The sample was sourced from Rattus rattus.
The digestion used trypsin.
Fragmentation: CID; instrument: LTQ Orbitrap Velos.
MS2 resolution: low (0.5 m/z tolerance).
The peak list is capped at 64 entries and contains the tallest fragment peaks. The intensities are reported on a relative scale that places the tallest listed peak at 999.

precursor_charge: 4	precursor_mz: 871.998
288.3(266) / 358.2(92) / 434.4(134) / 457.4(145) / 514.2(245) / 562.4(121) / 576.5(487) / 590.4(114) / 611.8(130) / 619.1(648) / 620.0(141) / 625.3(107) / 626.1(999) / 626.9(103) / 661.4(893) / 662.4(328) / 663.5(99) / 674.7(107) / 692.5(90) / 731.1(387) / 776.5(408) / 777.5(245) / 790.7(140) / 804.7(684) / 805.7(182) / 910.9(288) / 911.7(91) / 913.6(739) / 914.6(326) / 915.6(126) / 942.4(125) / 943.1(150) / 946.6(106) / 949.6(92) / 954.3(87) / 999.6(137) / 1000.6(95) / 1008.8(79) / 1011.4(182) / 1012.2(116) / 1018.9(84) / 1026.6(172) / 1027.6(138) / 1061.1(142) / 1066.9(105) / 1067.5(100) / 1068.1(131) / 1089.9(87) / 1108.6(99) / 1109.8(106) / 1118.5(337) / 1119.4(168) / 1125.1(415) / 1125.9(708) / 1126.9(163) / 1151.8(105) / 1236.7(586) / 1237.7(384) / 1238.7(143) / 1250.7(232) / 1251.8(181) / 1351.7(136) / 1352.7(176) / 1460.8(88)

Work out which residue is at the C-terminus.
R, that is, arginine.

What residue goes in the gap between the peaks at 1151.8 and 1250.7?
A gap of 98.9 fits valine (V), residue mass 99.1.

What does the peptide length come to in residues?
Length: 25 residues.

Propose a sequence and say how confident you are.
(itraq8)-EGVK(itraq8)EVPIFLVSNLDPLLHDFPELR
Conf.: confident, 99%
Alternative assignments: none found

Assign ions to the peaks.
y2 +LR = 288.3 | y5 +FPE = 661.4 | y6 +D = 776.5 | y7 +H = 913.6 | y7(2+) = 457.4 | y8 +L = 1026.6 | y10 +PL = 1236.7 | y10(2+) = 619.1 | y11 +D = 1351.7 | y19(2+) = 1118.5 | b1 +(itraq8)-E = 434.4 | b3 +GV = 590.4 | b5 +K(itraq8)E = 1151.8 | b5(2+) = 576.5 | b6 +V = 1250.7 | b6(2+) = 626.1 | b7(2+) +P = 674.7 | b8 +I = 1460.8 | b8(2+) = 731.1 | b9(2+) +F = 804.7 | b12(2+) +LVS = 954.3 | b13(2+) +N = 1011.4 | b15(2+) +LD = 1125.1 | b23(3+) = 1066.9 | a3 = 562.4 | y5 iso1 = 662.4 | y6 iso1 = 777.5 | y7 iso1 = 914.6 | y8 iso1 = 1027.6 | y10 iso1 = 1237.7 | b6 iso1 = 1251.8

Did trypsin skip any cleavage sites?
Yes, 1; the enzyme did not cut after K4.

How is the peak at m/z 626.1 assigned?
The ion b6(2+) gives the peak at m/z 626.1; it corresponds to the first 6 residues (EGVKEV), charge 2+.

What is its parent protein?
Immunity-related GTPase family M protein (Irgm, Q6AYC2, Rattus norvegicus), residues 223 to 247.